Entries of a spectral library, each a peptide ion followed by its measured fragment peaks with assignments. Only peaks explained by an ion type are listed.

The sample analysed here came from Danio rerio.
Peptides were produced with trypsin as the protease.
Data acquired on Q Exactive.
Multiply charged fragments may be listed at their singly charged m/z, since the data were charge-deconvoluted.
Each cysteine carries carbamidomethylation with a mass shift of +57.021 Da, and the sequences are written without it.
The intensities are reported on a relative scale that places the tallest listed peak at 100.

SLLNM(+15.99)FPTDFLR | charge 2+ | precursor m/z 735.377
120.081 / 35.4 <immonium F>
173.128 / 45.3 <a2>
175.119 / 14.9 <y1>
201.123 / 44.4 <b2>
228.134 / 9.7 <int. LN>
262.086 / 15.4 <int. NM(+15.99)>
375.169 / 5.1 <int. LNM(+15.99)>
409.155 / 3.7 <int. NM(+15.99)F>
411.225 / 3.8 <b4-NH3>
435.272 / 14.9 <y3>
748.397 / 100.0 <y6>
895.464 / 51.2 <y7>
978.504 / 13.3 <y8-CH4SO>
1042.497 / 12.1 <y8>
1092.540 / 16.8 <y9-CH4SO>
1156.544 / 9.4 <y9>
Probability correct: 99%

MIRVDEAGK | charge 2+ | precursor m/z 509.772
102.055 / 6.5 <immonium E>
104.053 / 3.9 <immonium M>
129.102 / 39.5 <y1-H2O>
130.086 / 20.6 <y1-NH3>
147.113 / 28.2 <y1>
186.123 / 9.4 <y2-H2O>
187.108 / 4.1 <y2-NH3>
204.134 / 25.3 <y2>
217.137 / 7.2 <a2>
258.145 / 4.0 <y3-NH3>
275.171 / 14.0 <y3>
386.204 / 3.9 <y4-H2O>
401.232 / 3.4 <b3>
404.213 / 6.2 <y4>
615.328 / 21.7 <b5>
716.371 / 4.5 <a6>
744.368 / 26.4 <b6>
787.406 / 5.8 <a7>
815.405 / 13.6 <b7>
844.434 / 4.6 <a8>
872.428 / 18.5 <b8>
1018.535 / 100.0 <precursor>
Probability correct: 99%

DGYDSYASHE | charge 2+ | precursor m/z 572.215
110.072 / 15.9 <immonium H>
136.076 / 100.0 <immonium Y>
145.061 / 4.8 <a2>
173.056 / 5.2 <b2>
193.097 / 5.6 <int. GY-CO>
203.066 / 1.8 <int. DS>
221.092 / 1.9 <int. GY>
225.098 / 7.5 <int. SH>
233.092 / 1.7 <int. SY-H2O>
251.102 / 4.3 <int. SY>
267.107 / 1.9 <y2-H2O>
279.097 / 6.9 <int. YD>
285.119 / 22.6 <y2>
296.136 / 2.0 <int. ASH>
318.108 / 2.2 <b3-H2O>
336.119 / 4.3 <b3>
354.140 / 1.9 <y3-H2O>
443.188 / 11.1 <y4>
451.146 / 1.7 <b4>
606.250 / 7.6 <y5>
693.282 / 16.2 <y6>
790.297 / 6.5 <y7-H2O>
808.309 / 25.3 <y7>
971.372 / 1.9 <y8>
Probability correct: 99%

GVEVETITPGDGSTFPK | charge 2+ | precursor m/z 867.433
102.055 / 7.8 <immonium E>
129.102 / 32.9 <a2>
157.097 / 45.3 <b2>
201.123 / 10.0 <int. VE-CO>
211.107 / 4.1 <int. VE-H2O>
229.118 / 12.6 <int. VE>
244.165 / 18.0 <y2>
270.108 / 4.6 <int. PGD>
286.139 / 54.0 <b3>
357.214 / 4.6 <a4>
358.160 / 4.1 <int. EVE>
385.208 / 11.8 <b4>
391.233 / 7.6 <y3>
492.280 / 5.5 <y4>
597.285 / 6.7 <b6-H2O>
615.297 / 6.2 <b6>
636.334 / 16.2 <y6>
710.374 / 9.5 <b7-H2O>
808.388 / 6.5 <y8>
811.411 / 4.7 <b8-H2O>
905.435 / 100.0 <y9>
988.466 / 4.2 <y10-H2O>
1006.482 / 84.1 <y10>
1119.563 / 23.6 <y11>
1220.614 / 32.6 <y12>
1349.649 / 12.2 <y13>
Probability correct: 99%

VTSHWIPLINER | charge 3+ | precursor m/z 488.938
102.055 / 11.7 <immonium E>
110.072 / 52.0 <immonium H>
159.092 / 34.0 <immonium W>
173.128 / 22.3 <a2>
175.119 / 35.6 <y1>
201.123 / 15.7 <b2>
418.204 / 27.3 <y3>
531.288 / 59.2 <y4>
583.298 / 13.2 <a5>
611.293 / 23.6 <b5>
644.370 / 30.4 <y5>
696.382 / 29.5 <a6>
724.380 / 31.0 <b6>
741.425 / 100.0 <y6>
Probability correct: 99%